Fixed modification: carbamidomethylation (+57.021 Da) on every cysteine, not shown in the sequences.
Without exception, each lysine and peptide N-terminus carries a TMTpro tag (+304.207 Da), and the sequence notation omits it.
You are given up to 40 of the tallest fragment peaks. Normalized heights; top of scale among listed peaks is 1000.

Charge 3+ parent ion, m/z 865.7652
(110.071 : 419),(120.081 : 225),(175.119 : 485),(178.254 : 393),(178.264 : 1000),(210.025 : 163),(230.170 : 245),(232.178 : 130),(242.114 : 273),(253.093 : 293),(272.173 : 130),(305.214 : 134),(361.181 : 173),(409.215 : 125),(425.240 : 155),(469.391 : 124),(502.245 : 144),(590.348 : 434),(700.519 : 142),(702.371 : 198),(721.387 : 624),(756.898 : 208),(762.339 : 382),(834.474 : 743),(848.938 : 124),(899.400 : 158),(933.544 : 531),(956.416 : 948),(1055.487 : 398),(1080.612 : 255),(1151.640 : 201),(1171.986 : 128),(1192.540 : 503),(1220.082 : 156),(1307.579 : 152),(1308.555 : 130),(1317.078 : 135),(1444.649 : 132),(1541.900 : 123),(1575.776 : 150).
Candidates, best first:
  GLDMLVFAHDHVGHGQSEGER: very strong, 99%
Modified residues: only the fixed ones
Precursor mass error: +4.5 ppm
Explained intensity: 65%
Backbone bonds with an ion: 14 of 20
Species: Mus musculus
Measured neutral mass: 2594.274 Da
Peaks accounted for: 110.071 -> imm(H) | 120.081 -> imm(F) | 175.119 -> y1 | 253.093 -> internal HD | 305.214 -> whole tag | 361.181 -> y3 | 590.348 -> b3 | 702.371 -> b10^2+ | 721.387 -> b4 | 762.339 -> y7 | 834.474 -> b5 | 848.938 -> b13^2+ | 899.400 -> y8 | 933.544 -> b6 | 956.416 -> y9 | 1055.487 -> y10 | 1080.612 -> b7 | 1151.640 -> b8 | 1192.540 -> y11 | 1307.579 -> y12 | 1444.649 -> y13

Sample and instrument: In terms of species, the sample is from Mus musculus. Sample details: material: heart. Digestion protease: trypsin. Instrument: Orbitrap Fusion Lumos (fragmentation by HCD).